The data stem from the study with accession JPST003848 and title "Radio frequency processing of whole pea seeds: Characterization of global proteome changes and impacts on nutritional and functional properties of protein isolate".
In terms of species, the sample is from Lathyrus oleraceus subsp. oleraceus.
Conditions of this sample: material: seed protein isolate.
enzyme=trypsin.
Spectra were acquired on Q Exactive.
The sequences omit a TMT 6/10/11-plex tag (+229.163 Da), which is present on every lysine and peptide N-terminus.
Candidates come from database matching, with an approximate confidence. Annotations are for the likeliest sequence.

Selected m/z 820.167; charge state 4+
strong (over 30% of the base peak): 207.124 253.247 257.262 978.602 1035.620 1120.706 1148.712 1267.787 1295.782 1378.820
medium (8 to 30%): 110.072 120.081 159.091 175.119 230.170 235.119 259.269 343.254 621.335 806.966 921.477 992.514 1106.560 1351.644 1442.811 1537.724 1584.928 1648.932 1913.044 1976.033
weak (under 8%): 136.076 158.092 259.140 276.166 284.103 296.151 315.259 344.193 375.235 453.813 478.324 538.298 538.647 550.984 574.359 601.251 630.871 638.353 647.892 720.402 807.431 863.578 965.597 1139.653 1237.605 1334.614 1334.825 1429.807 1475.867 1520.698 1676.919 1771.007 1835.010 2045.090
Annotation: 175.119 [y1], 276.166 [y2], 375.235 [y3], 538.298 [y4], 343.254 [b1], 863.578 [b3], 978.602 [b4], 1035.620 [b5], 1148.712 [b6], 1295.782 [b7], 1442.811 [b8], 1676.919 [b10], 158.092 [y1-NH3], 259.140 [y2-NH3], 1237.605 [y11-CH4SO], 1351.644 [y12-CH4SO], 1537.724 [y13-CH4SO], 1378.820 [b8-CH4SO], 1475.867 [b9-CH4SO], 1913.044 [b12-CH4SO], 315.259 [a1], 478.324 [a2], 1120.706 [a6], 1267.787 [a7], 1648.932 [a10], 207.124 [int PH-CO], 235.119 [int PH], 110.072 [imm(H)], 120.081 [imm(F)], 136.076 [imm(Y)], 159.091 [imm(W)], 230.170 [intact tag]
Match: LYKDGIFM[+15.9949]PHWNM[+15.9949]NANSVMYVTR
Estimated confidence: toss-up
Next best: LYKDGIFM[+15.9949]PHWNMNANSVM[+15.9949]YVTR (toss-up)
From protein: Cupin type-1 domain-containing protein (KIW84_032049, A0A9D4XTC5)
Protein positions: 432-454
Organism: Pisum sativum
Precursor neutral mass: 3276.639 Da